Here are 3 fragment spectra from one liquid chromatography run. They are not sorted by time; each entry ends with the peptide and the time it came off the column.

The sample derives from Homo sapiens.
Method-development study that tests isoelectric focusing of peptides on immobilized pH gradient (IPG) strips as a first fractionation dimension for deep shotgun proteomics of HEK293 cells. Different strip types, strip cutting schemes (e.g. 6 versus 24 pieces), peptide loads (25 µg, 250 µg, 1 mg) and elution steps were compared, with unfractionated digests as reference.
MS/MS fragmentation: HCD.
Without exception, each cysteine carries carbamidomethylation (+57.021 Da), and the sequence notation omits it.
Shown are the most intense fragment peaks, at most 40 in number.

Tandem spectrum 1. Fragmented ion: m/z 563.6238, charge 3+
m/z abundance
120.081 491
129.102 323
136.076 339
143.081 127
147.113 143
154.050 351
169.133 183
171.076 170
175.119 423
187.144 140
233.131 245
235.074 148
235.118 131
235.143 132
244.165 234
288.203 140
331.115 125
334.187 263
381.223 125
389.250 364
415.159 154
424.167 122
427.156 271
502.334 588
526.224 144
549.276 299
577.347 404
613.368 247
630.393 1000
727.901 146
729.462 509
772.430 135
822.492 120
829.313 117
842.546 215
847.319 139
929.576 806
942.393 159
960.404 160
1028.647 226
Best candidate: SM[Oxidation]DSSHVSLVQLTLR
Confidence: 0.99
Ions assigned: 171.076 (b2-CH4SO), 175.119 (y1), 235.074 (b2), 288.203 (y2), 331.115 (b6 2+), 389.250 (y3), 415.159 (b8-H2O 2+), 424.167 (b8 2+), 427.156 (internal DSSH), 502.334 (y4), 613.368 (y5-NH3), 630.393 (y5), 727.901 (y13 2+), 729.462 (y6), 829.313 (b8-H2O), 842.546 (y7), 847.319 (b8), 929.576 (y8), 942.393 (b9-H2O), 960.404 (b9), 1028.647 (y9)
Recorded at 113.5 min

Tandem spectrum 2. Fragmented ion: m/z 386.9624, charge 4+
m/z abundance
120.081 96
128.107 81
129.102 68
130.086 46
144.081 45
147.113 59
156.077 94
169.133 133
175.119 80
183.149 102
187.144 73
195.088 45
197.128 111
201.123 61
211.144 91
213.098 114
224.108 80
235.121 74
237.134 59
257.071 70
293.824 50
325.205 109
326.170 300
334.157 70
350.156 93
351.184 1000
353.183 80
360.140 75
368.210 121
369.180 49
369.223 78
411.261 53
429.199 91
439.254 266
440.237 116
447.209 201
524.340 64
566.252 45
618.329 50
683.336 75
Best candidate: LPLDINPVVHPHGH
Confidence: 0.99
Ions assigned: 156.077 (y1), 183.149 (a2), 195.088 (y2-H2O), 211.144 (b2), 213.098 (y2), 224.108 (y4 2+), 293.824 (y8 3+), 326.170 (internal PLD), 350.156 (y3), 411.261 (a4), 429.199 (y4-H2O), 439.254 (b4), 440.237 (y8 2+), 447.209 (y4), 683.336 (y6)
Recorded at 93.7 min

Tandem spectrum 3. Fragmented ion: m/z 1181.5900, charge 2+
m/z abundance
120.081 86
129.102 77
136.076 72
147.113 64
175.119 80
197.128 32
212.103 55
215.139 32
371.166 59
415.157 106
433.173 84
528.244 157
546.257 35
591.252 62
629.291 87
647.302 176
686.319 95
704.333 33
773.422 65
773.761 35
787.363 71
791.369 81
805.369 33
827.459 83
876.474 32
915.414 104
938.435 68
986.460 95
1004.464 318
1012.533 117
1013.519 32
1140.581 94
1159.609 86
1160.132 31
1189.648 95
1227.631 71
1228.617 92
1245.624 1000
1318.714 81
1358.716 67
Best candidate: [Gln->pyro-Glu]-QYASLTGTQALPPLFSLGYHQS
Confidence: 0.99
Ions assigned: 120.081 (imm F), 136.076 (imm Y), 197.128 (internal LT-H2O), 215.139 (internal LT), 371.166 (y3), 415.157 (b4-H2O), 433.173 (b4), 528.244 (b5-H2O), 546.257 (b5), 591.252 (y5), 629.291 (b6-H2O), 647.302 (b6), 686.319 (b7-H2O), 704.333 (b7), 787.363 (b8-H2O), 791.369 (y7), 805.369 (b8), 915.414 (b9-H2O), 938.435 (y8), 986.460 (b10-H2O), 1004.464 (b10), 1227.631 (y11-H2O), 1228.617 (y11-NH3), 1245.624 (y11), 1358.716 (y12)
Recorded at 201.9 min